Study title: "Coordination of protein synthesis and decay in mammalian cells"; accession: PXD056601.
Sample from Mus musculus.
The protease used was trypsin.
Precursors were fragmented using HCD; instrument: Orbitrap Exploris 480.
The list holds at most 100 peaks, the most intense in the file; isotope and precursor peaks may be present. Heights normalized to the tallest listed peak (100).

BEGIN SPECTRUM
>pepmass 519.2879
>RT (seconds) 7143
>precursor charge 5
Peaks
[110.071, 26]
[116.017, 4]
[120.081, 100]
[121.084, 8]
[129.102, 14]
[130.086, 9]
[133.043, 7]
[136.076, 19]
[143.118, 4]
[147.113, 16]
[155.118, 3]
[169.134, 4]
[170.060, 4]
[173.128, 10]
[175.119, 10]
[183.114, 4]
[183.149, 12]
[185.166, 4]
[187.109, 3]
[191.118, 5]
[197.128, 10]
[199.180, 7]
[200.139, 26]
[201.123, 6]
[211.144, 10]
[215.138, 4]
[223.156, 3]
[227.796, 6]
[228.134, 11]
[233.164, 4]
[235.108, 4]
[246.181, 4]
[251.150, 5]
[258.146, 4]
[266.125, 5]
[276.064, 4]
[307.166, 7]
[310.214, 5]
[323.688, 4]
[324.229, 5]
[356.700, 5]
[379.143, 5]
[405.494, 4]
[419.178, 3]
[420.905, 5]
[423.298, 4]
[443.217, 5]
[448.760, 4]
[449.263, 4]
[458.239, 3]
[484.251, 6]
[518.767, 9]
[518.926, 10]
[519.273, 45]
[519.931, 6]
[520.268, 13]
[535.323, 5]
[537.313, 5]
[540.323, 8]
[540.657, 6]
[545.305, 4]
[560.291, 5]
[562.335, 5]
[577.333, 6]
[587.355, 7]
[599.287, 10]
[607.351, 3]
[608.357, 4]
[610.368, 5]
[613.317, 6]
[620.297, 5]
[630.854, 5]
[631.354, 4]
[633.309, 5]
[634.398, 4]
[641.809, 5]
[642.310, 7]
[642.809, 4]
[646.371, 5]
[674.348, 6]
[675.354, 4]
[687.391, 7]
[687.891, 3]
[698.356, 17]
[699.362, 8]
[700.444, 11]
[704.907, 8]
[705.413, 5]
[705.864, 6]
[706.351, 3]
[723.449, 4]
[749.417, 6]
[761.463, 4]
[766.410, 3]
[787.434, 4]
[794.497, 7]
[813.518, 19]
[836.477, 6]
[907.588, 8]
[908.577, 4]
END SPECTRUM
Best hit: VPLLC(cam)DFEPLHQHVLALHNLVK (99%)
PTMs: carbamidomethylation on C5; Elemental formula: C120H190N32O30S; Calculated mass: 2591.4046 Da; Precursor error: -0.6 ppm; Backbone bonds with an ion: 13 of 21; Neutral mass: 2591.403 Da; Order not shown by the fragments: V1-P2, C5-D6, F7-E8, H11-V14, H18-L20
Assignments: 147.113 [y1] | 246.181 [y2] | 610.368 [y5] | 723.449 [y6] | 794.497 [y7] | 907.588 [y8] | 704.907 [y12++] | 761.463 [y13++] | 540.323 [y14+++] | 197.128 [b2] | 310.214 [b3] | 423.298 [b4] | 698.356 [b6] | 129.102 [y1-H2O] | 130.086 [y1-NH3] | 169.134 [a2] | 324.229 [internal-PLL] | 599.287 [internal-PLLC(cam)D] | 613.317 [internal-PLHQH] | 110.071 [imm. H] | 120.081 [imm. F] | 133.043 [imm. C(cam)] | 121.084 [imm. F isotope] | 540.657 [y14+++ isotope] | 699.362 [b6 isotope] | 705.413 [y12++ isotope]